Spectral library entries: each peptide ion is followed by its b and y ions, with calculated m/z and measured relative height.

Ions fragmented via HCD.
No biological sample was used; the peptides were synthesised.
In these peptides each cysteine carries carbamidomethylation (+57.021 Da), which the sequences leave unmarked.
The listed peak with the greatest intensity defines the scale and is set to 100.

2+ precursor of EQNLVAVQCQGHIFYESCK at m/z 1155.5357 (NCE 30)
147.113 10 y1+
258.108 42 b2+
307.143 20 y2+
372.151 97 b3+
394.175 85 y3+
485.235 93 b4+
523.218 47 y4+
584.304 17 b5+
655.341 22 b6+
686.281 51 y5+
754.409 15 b7+
833.350 100 y6+
863.887 34 y14++
894.430 12 b15++
913.422 14 y15++
946.434 46 y7+
1026.985 12 y17++
1083.493 15 y8+
1140.514 81 y9+
1364.638 15 b12+
1428.604 53 y11+
1556.662 47 y12+
1655.730 36 y13+
1726.768 76 y14+

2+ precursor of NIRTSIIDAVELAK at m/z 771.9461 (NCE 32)
147.113 66 y1+
218.150 63 y2+
228.134 39 b2+
331.234 42 y3+
384.235 8 b3+
457.259 45 b8++
460.277 26 y4+
492.777 76 b9++
542.311 29 b10++
606.833 24 b11++
630.382 24 y6+
685.399 16 b6+
745.409 5 y7+
798.483 18 b7+
913.510 71 b8+
984.547 79 b9+
1083.616 37 b10+
1159.657 8 y11+
1212.658 100 b11+
1325.742 32 b12+
1396.779 29 b13+

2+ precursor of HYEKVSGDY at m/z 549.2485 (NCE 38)
182.081 92 y1+
297.108 37 y2+
301.130 100 b2+
329.171 7 b5++
372.687 12 b6++
401.198 12 b7++
430.172 24 b3+
441.162 5 y4+
458.712 40 b8++
558.267 30 b4+
657.336 20 b5+
668.325 14 y6+
744.367 11 b6+
797.368 23 y7+
801.389 6 b7+
916.416 12 b8+
960.431 22 y8+

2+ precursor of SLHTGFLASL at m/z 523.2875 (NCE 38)
110.071 34 imm. H
132.102 79 y1+
201.123 22 b2+
219.134 100 y2+
290.171 3 y3+
338.182 42 b3+
414.224 2 b8++
439.230 18 b4+
496.251 24 b5+
643.320 65 b6+
756.404 40 b7+
827.441 13 b8+
914.473 3 b9+

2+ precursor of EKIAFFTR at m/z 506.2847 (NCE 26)
175.119 4 y1+
258.145 12 b2+
276.167 7 y2+
371.229 28 b3+
423.235 24 y3+
441.763 15 y7++
442.266 12 b4+
570.303 44 y4+
641.341 95 y5+
754.425 100 y6+

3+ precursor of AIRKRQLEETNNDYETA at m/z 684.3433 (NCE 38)
185.128 1 b2+
191.103 28 y2+
341.230 3 b3+
498.309 7 b8++
562.830 8 b9++
613.354 3 b10++
670.376 15 b11++
727.397 12 b12++
784.911 100 b13++
866.442 7 b14++
930.964 13 b15++

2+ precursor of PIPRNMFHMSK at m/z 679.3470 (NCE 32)
147.113 28 y1+
211.144 29 b2+
234.145 53 y2+
365.185 49 y3+
428.729 7 b7++
464.298 4 b4+
497.258 100 b8++
502.244 15 y4+
562.778 26 b9++
574.279 72 y9++
578.341 7 b5+
606.294 24 b10++
630.821 6 y10++
649.313 6 y5+
709.381 11 b6+
856.450 76 b7+
993.509 45 b8+
1124.549 20 b9+
1147.550 55 y9+

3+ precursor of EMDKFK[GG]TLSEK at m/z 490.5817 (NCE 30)
147.113 26 y1+
238.639 1 y4++
261.090 2 b2+
276.155 11 y2+
289.163 2 y5++
363.187 61 y3+
476.271 39 y4+
483.766 20 y7++
547.814 28 y8++
577.319 100 y5+
605.327 83 y9++
670.848 18 y10++
819.457 8 y6+
966.525 10 y7+

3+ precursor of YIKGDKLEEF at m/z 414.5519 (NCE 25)
166.086 100 y1+
277.155 17 b2+
289.153 1 b5++
295.129 2 y2+
353.200 1 b6++
409.742 2 b7++
474.263 23 b8++
483.251 18 y8++
538.785 38 b9++
539.793 35 y9++
577.298 7 b5+
705.393 4 b6+
837.399 12 y7+
965.494 2 y8+

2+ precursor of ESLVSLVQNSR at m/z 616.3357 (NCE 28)
175.119 2 y1+
217.082 9 b2+
262.151 3 y2+
302.164 2 y5++
330.166 29 b3+
376.194 10 y3+
402.222 2 y7++
429.234 8 b4+
451.756 3 y8++
504.252 29 y4+
508.298 2 y9++
516.266 2 b5+
603.321 41 y5+
629.350 2 b6+
716.405 23 y6+
803.437 100 y7+
902.505 26 y8+
1015.589 4 y9+

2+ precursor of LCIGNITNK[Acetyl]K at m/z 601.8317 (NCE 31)
147.113 4 y1+
274.122 92 b2+
317.218 14 y2+
387.206 6 b3+
431.261 16 y3+
444.228 2 b4+
465.274 3 y8++
532.309 42 y4+
545.290 9 y9++
558.270 4 b5+
645.393 13 y5+
671.354 3 b6+
759.436 15 y6+
816.457 100 y7+
929.541 89 y8+
1089.572 10 y9+

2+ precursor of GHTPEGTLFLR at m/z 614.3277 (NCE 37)
175.119 12 y1+
195.088 100 b2+
288.203 2 y2+
296.135 38 b3+
435.271 3 y3+
466.764 3 y8++
548.355 2 y4+
649.403 1 y5+
706.425 14 y6+
835.467 5 y7+
932.520 53 y8+
1033.568 11 y9+

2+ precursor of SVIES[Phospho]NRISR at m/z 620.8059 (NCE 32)
175.119 100 y1+
187.108 85 b2+
262.151 27 y2+
323.193 82 y5++
375.235 25 y3+
527.756 31 y8++
645.379 16 y5+
812.377 26 y6+

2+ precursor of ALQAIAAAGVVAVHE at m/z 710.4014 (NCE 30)
148.060 7 y1+
185.128 21 b2+
285.119 68 y2+
313.187 87 b3+
384.224 100 b4+
455.225 22 y4+
497.308 28 b5+
554.293 19 y5+
568.345 23 b6+
618.341 2 y13++
639.382 22 b7+
710.383 77 y7+
767.441 3 b9+
781.420 38 y8+
852.457 44 y9+
866.509 2 b10+
923.495 89 y10+
1036.579 30 y11+
1107.616 24 y12+
1235.674 1 y13+